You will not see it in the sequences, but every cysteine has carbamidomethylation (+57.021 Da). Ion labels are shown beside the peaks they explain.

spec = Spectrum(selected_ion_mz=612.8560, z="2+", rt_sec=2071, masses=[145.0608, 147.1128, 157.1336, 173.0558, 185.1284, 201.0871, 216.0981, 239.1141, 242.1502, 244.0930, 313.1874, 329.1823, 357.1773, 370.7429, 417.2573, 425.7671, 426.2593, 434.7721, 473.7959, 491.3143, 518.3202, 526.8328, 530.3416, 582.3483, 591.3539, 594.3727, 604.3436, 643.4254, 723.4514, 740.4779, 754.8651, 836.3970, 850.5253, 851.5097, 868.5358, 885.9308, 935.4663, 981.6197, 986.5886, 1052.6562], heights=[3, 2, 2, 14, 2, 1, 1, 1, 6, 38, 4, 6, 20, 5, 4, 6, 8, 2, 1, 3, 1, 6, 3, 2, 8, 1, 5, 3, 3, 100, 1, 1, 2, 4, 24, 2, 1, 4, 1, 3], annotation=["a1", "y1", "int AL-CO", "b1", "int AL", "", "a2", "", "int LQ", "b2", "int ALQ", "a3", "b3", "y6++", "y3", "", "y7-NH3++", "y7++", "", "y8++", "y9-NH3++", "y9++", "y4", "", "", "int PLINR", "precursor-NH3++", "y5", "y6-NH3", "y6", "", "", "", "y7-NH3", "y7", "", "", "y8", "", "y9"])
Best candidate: [Carbamyl]-EALQPLINRK, very likely
Bonds covered: 8 of 9
Neutral mass: 1223.697 Da

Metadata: Organisms in this study: Homo sapiens and Mus musculus. Recorded for this sample: genotype: JMJD5 catalytically dead mutant. Proteins were subjected to digestion with trypsin. The instrument was Orbitrap Fusion Lumos, and the fragmentation method was HCD.